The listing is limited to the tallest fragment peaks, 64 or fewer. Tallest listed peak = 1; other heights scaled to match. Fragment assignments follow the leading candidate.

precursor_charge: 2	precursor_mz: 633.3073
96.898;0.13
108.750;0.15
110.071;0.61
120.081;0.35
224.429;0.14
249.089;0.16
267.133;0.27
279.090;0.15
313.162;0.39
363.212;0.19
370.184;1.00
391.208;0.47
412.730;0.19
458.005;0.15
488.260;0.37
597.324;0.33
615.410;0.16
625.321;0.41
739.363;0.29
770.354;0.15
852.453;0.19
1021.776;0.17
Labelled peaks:
m/z 267.13: y2
m/z 391.21: b3
m/z 488.26: b4
m/z 625.32: b5
m/z 313.16: b5++
m/z 739.36: b6
m/z 370.18: b6++
m/z 852.45: b7
m/z 363.21: a3
m/z 597.32: a5
m/z 249.09: internal M[+15.9949]T
m/z 110.07: immonium H
m/z 120.08: immonium F
Top candidate: RAYPHNLM[+15.9949]TF
Match probability: 99%
Formula: C57H84N16O15S; Calculated monoisotopic mass: 1264.6023 Da; Precursor error: -1.8 ppm; Cleavages seen: 6 of 9; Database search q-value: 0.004; Protein match: Translocating chain-associated membrane protein 1 (TRAM1, Q15629); Residues: 154-163; Neutral mass: 1264.600 Da; Stretches of unproven order: R1-Y3, T9-F10

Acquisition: Organism of origin: Homo sapiens. The sample: material: kidney tumour tissue; clinical group: renal cell carcinoma; extract: HLA class I immunopeptides (W6/32 immunoprecipitation); fraction: 4. No protease step here; the peptides were measured undigested. The instrument in this experiment was Q Exactive HF.